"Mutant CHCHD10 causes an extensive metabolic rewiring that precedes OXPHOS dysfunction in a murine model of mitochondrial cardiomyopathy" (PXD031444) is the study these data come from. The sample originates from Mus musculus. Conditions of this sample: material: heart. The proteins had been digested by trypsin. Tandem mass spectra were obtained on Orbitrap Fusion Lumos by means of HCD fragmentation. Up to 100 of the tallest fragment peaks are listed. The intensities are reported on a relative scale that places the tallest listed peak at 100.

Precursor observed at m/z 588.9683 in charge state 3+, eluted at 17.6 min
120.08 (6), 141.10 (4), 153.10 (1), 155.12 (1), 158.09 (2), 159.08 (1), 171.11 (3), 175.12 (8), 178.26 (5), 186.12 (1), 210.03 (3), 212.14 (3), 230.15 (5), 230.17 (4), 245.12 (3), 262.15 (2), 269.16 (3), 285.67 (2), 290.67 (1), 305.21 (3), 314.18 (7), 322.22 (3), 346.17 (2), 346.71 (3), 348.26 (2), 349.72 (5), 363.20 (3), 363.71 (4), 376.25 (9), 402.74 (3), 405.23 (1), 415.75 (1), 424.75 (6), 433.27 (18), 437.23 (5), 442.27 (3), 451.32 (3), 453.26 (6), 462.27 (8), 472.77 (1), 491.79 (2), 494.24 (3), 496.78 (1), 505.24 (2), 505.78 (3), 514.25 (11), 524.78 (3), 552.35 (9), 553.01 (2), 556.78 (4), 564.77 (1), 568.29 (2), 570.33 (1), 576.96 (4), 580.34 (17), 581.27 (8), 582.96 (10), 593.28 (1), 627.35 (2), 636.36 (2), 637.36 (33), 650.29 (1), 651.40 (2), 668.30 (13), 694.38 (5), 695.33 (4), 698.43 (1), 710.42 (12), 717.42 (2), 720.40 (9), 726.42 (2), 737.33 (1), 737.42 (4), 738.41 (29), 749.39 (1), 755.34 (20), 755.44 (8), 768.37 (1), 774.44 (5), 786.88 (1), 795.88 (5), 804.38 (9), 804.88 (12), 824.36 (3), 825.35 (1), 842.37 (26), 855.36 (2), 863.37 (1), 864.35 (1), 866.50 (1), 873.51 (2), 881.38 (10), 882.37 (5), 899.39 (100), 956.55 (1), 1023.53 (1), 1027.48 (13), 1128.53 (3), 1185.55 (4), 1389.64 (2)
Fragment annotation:
y1	175.12
y2	262.15
y3	363.20
y4	494.24
y5	581.27
y6	668.30
y7	755.34
y8	842.37
y9	899.39
b6	866.50
b7++	462.27
b8++	505.78
y1-NH3	158.09
y2-NH3	245.12
y3-NH3	346.17
y6-H2O	650.29
y7-H2O	737.33
y8-H2O	824.36
y9-H2O	881.38
y9-NH3	882.37
b6-H2O++	424.75
b7-H2O++	453.26
b8-H2O++	496.78
precursor-H2O+++	582.96
GT internal	159.08
immonium F	120.08
cleaved tag	305.21
Candidate: AGFGTK(tmtpro)GSSSSMTSR
Posterior probability: 99%
Chemical formula: C66[13C]7H122N20[15N]2O26S; Theoretical neutral mass: 1763.8797 Da; Error: +1.9 ppm; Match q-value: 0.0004; Neutral mass: 1763.883 Da; Order not shown by the fragments: A1-K6